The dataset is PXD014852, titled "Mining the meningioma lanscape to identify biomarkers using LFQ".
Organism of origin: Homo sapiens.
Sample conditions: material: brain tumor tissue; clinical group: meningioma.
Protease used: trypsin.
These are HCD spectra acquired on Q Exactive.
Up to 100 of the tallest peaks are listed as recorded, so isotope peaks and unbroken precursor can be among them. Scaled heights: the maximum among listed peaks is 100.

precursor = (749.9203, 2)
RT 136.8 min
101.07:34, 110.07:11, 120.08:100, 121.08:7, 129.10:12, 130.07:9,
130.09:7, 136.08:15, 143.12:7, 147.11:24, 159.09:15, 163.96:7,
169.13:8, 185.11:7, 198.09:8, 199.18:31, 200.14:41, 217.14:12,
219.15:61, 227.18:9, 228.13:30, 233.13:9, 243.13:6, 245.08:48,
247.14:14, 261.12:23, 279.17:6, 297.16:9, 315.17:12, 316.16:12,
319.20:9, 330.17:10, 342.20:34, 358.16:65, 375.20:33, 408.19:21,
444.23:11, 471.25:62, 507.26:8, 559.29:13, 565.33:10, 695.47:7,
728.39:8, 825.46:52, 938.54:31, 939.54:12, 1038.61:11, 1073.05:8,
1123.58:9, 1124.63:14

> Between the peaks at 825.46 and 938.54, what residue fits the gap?
Between the peaks lies a gap of 113.08, matching leucine or isoleucine (L/I), for which the residue mass is 113.08.

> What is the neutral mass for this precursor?
With 1.00728 as the proton mass, (m/z − 1.00728) × 2 = 1497.826 Da.

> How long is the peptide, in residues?
Peptide length = 13 residues.

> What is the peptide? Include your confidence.
FVQSVLPYFVATK, probability 99%

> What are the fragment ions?
y1 147.11, y3 319.20, y5 565.33, y7 825.46, y8 938.54, y10 1124.63, b2 247.14, b3 375.20, y1-18 129.10, y1-17 130.09, b4-18 444.23, a2 219.15, int(VQS-18) 297.16, int(VQS) 315.17, int(PYF) 408.19, int(PYFV) 507.26, imm. Q 101.07, imm. F 120.08, imm. Y 136.08, imm. F 13C 121.08, y8 13C 939.54

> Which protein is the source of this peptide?
Very-long-chain 3-oxoacyl-CoA reductase (HSD17B12, Q53GQ0), residues 226 to 238.

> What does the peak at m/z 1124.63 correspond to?
m/z 1124.63 is identified as y10, representing the last 10 residues (SVLPYFVATK), charge 1+.